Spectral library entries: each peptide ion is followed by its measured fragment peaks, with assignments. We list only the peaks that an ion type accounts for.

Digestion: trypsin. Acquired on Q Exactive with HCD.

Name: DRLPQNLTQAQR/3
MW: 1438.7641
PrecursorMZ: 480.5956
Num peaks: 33
70.066 68 imm(P)
74.061 11 imm(T)
84.045 39 imm(Q-NH3)
86.097 100 imm(L/I)
87.056 25 imm(N)
88.040 4 a1
101.071 16 imm(Q)
112.088 4 imm(R-NH3)
157.108 4 y1-H2O
158.092 6 y1-NH3
175.119 32 y1
200.139 17 int(NL-CO)
226.119 9 int(PQ)
228.135 5 int(NL)
230.114 6 int(TQ)
255.109 9 b2-NH3
272.135 11 b2
286.150 5 y2-NH3
303.177 8 y2
340.161 4 int(PQN)
354.178 6 b6-NH3 2+
357.224 4 a3
362.691 6 b6 2+
374.215 24 y3
385.219 33 b3
419.231 4 b7 2+
484.262 4 y4-H2O
485.247 7 y4-NH3
502.274 29 y4
603.321 39 y5
610.332 17 b5
716.406 4 y6
724.371 16 b6
Chance of being right: 0.99

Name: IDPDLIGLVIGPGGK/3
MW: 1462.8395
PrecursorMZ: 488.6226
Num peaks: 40
127.086 6 int(GP-CO)
129.102 7 y1-H2O
143.117 10 int(IG-CO)
147.112 5 y1
155.081 4 int(GP)
171.112 6 int(IG)
185.092 7 int(DP-CO)
185.164 16 int(LV-CO)
186.123 3 y2-H2O
201.123 17 a2
204.134 11 y2
212.103 5 int(GPG)
213.086 42 int(DP)
213.159 5 int(LV)
229.117 19 b2
261.154 7 y3
269.123 7 int(GPGG)
270.180 6 int(GLV)
284.195 4 int(LIG)
298.174 3 a3
326.170 40 b3
328.113 12 int(DPD)
340.197 6 y4-H2O
358.207 50 y4
399.222 5 int(DLIG)
413.199 3 a4
415.228 100 y5
439.254 11 int(PDLI)
441.197 14 b4
496.278 7 int(PDLIG)
526.287 4 a5
528.312 69 y6
554.280 18 b5
609.359 13 y13-H2O 2+
627.380 24 y7
724.384 25 b7
740.461 3 y8
797.485 18 y9
837.472 8 b8
910.570 4 y10
Chance of being right: 0.99